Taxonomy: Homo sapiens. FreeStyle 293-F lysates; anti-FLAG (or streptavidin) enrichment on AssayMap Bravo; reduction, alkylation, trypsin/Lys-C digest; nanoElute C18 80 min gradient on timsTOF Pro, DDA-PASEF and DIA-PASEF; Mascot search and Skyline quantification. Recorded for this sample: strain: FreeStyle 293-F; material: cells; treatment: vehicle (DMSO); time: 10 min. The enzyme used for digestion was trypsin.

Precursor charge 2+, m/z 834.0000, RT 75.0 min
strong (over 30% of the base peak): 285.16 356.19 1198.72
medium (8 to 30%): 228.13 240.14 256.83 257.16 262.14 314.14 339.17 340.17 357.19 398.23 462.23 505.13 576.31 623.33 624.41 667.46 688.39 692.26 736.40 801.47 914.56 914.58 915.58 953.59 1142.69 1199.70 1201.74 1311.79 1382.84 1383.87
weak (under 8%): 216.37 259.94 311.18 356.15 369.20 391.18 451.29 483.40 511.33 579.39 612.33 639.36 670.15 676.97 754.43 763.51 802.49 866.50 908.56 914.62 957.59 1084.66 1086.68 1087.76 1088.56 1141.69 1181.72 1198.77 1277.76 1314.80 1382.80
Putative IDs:
1. [+57.0215]-NLALGGGLLLLLAESR (0.70)
Fragment assignments: y4+ = 462.23, y6+ = 688.39, y7+ = 801.47, y8+ = 914.58, y10+ = 1084.66, y11+ = 1141.69, y12+ = 1198.72, y13+ = 1311.79, y14+ = 1382.84, b2+ = 285.16, b3+ = 356.19, b9+ = 866.50, b3-NH3+ = 339.17, b7-NH3+ = 623.33, b8-NH3+ = 736.40, a2+ = 257.16